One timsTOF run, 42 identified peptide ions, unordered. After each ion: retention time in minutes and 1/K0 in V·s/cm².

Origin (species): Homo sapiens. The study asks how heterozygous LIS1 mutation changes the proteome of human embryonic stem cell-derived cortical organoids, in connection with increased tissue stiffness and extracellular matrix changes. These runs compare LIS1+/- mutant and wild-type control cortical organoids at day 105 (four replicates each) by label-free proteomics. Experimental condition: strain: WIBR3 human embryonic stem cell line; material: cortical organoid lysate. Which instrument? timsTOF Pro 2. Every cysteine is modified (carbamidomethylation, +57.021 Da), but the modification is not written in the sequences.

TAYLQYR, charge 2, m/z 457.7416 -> 1/K0 0.813, RT 22.0 min
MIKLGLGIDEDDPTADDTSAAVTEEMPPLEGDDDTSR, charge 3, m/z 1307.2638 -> 1/K0 1.125, RT 73.8 min
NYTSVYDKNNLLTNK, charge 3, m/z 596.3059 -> 1/K0 0.818, RT 35.1 min
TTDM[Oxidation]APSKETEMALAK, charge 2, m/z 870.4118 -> 1/K0 1.047, RT 21.8 min
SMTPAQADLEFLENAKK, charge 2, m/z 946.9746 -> 1/K0 1.111, RT 55.3 min
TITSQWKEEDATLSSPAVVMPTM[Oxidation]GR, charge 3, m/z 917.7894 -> 1/K0 0.999, RT 56.4 min
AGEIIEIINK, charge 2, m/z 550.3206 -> 1/K0 0.837, RT 47.7 min
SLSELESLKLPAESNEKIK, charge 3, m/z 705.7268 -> 1/K0 0.941, RT 50.0 min
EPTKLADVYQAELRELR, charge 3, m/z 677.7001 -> 1/K0 0.917, RT 55.6 min
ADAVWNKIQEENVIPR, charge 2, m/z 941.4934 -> 1/K0 1.098, RT 53.9 min
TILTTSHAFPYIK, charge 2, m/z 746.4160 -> 1/K0 1.026, RT 50.0 min
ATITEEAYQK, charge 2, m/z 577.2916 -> 1/K0 0.858, RT 17.1 min
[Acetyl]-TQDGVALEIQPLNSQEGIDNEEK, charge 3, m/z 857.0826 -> 1/K0 0.952, RT 54.0 min
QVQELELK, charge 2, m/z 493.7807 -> 1/K0 0.832, RT 25.8 min
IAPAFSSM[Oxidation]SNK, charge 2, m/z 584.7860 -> 1/K0 0.885, RT 17.6 min
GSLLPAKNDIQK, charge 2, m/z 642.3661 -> 1/K0 0.943, RT 22.1 min
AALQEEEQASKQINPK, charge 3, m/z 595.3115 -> 1/K0 0.850, RT 23.2 min
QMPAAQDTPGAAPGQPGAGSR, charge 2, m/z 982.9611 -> 1/K0 1.101, RT 25.1 min
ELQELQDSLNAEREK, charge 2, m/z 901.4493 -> 1/K0 1.128, RT 37.1 min
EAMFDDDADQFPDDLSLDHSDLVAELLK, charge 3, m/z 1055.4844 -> 1/K0 1.046, RT 95.9 min
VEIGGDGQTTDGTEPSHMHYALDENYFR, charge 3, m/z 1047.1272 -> 1/K0 1.083, RT 52.6 min
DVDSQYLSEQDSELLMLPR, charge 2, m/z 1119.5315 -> 1/K0 1.167, RT 74.8 min
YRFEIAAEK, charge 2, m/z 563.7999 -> 1/K0 0.861, RT 27.8 min
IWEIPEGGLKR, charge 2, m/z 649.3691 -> 1/K0 0.940, RT 44.2 min
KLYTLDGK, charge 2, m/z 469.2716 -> 1/K0 0.794, RT 14.8 min
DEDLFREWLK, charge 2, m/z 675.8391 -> 1/K0 0.934, RT 65.3 min
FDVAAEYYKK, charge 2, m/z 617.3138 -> 1/K0 0.941, RT 29.7 min
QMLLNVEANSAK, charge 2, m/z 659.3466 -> 1/K0 0.914, RT 37.6 min
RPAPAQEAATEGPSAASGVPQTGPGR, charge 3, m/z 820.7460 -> 1/K0 0.896, RT 27.2 min
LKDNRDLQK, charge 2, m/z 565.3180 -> 1/K0 0.845, RT 2.4 min
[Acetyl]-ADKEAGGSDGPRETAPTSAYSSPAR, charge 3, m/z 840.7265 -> 1/K0 0.917, RT 24.3 min
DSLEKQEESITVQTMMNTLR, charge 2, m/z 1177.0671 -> 1/K0 1.218, RT 68.5 min
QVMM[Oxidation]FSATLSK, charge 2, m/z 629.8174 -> 1/K0 0.918, RT 41.8 min
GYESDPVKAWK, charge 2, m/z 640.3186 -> 1/K0 0.931, RT 27.0 min
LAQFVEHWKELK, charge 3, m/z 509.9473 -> 1/K0 0.759, RT 43.9 min
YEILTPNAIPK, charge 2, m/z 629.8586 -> 1/K0 0.913, RT 50.7 min
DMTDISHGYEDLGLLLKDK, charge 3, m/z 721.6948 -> 1/K0 0.947, RT 68.8 min
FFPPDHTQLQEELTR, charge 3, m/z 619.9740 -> 1/K0 0.797, RT 50.3 min
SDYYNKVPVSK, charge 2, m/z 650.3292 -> 1/K0 0.910, RT 18.8 min
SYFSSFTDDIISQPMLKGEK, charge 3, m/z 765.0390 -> 1/K0 0.905, RT 70.9 min
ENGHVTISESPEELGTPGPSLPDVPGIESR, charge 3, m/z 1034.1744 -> 1/K0 0.997, RT 63.1 min
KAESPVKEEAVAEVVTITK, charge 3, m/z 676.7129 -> 1/K0 0.920, RT 44.9 min